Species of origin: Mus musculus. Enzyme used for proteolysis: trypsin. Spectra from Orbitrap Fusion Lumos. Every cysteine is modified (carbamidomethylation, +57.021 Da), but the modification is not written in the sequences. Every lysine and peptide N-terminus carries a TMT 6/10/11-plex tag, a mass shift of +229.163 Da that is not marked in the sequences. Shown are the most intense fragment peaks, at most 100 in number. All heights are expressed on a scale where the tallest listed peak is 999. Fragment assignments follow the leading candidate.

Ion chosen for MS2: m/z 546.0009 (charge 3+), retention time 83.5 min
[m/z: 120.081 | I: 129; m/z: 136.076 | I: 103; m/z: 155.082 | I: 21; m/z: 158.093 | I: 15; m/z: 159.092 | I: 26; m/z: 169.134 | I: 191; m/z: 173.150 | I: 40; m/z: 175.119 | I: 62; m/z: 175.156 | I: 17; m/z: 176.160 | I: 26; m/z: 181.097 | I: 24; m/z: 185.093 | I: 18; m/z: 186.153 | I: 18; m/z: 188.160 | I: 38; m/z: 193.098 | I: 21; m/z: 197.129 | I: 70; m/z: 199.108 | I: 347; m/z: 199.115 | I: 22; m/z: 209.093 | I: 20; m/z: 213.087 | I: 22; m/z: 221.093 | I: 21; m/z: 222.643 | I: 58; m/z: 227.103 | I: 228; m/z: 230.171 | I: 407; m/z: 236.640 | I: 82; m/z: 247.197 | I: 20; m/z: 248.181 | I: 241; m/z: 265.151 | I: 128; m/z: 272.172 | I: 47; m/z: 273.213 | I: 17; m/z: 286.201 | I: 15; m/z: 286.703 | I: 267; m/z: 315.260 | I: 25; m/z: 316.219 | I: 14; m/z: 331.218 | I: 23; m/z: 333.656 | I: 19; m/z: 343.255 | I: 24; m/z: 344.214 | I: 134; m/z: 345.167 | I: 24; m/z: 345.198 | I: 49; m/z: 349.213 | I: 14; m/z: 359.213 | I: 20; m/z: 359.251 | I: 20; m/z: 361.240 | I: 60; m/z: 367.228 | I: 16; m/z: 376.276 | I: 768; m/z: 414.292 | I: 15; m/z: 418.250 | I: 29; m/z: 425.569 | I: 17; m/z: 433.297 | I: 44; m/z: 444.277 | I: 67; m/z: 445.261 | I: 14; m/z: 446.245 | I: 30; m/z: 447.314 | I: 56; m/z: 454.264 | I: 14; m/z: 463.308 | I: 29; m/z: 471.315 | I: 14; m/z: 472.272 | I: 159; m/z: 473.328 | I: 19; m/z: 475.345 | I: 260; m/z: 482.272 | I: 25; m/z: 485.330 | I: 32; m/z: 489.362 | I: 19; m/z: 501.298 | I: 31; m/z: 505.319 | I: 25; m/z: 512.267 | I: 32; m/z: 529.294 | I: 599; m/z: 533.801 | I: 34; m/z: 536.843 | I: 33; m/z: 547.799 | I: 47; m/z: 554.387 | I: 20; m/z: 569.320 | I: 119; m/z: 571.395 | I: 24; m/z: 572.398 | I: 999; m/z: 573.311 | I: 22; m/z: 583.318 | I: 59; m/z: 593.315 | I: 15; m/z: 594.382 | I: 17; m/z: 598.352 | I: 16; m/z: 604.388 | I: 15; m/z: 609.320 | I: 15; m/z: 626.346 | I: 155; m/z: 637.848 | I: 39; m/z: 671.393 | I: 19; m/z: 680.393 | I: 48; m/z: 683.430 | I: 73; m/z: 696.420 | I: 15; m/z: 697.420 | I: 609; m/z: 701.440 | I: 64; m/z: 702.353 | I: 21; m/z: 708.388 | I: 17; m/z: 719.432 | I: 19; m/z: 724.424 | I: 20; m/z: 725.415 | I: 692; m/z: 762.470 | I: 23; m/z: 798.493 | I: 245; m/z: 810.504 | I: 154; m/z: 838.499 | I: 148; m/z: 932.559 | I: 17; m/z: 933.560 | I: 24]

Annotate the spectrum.
376.28 = y1, 475.35 = y2, 572.40 = y3, 286.70 = y3++, 701.44 = y4, 798.49 = y5, 344.21 = b1, 472.27 = b2, 529.29 = b3, 626.35 = b4, 725.42 = b5, 838.50 = b6, 359.25 = y1-NH3, 554.39 = y3-H2O, 683.43 = y4-H2O, 454.26 = b2-H2O, 512.27 = b3-NH3, 609.32 = b4-NH3, 708.39 = b5-NH3, 316.22 = a1, 444.28 = a2, 501.30 = a3, 598.35 = a4, 697.42 = a5, 810.50 = a6, 155.08 = int(GP), 169.13 = int(PV-CO), 197.13 = int(PV), 199.11 = int(PE-CO), 209.09 = int(PE-H2O), 227.10 = int(PE), 230.17 = cleaved tag

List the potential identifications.
* NQGPVIPEPVK (99%)